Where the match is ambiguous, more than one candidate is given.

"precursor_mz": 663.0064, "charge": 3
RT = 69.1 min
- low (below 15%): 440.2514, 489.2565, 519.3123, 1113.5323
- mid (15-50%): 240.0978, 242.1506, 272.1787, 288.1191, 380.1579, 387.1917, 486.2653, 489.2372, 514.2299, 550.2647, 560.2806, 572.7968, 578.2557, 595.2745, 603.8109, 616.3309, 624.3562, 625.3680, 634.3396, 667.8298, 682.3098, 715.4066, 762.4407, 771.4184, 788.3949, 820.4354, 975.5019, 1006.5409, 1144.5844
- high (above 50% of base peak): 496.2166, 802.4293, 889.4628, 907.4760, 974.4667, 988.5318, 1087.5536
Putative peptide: EQANAVSEAVVSSVN[Ammonia-loss]TVATK
How sure: tentative, 40%
Other candidates: none of these (tentative, 60%)
Peak annotations: b2-H2O = 240.0978 | SEA internal = 288.1191 | b5-H2O = 496.2166 | b5 = 514.2299 | y5 = 519.3123 | b6-H2O = 595.2745 | y6 = 616.3309 | b7-H2O = 682.3098 | y7 = 715.4066 | y8 = 802.4293 | y9 = 889.4628 | y10 = 988.5318

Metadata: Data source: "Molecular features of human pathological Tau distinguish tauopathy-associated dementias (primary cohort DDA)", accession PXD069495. The sample was taken from Homo sapiens. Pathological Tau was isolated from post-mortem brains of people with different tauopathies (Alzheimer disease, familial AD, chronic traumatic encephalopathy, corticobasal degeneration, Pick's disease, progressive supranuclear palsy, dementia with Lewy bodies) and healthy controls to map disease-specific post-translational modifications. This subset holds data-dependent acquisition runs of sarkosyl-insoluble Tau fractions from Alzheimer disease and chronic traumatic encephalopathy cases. The protease here was trypsin. Instrument of acquisition: timsTOF Pro.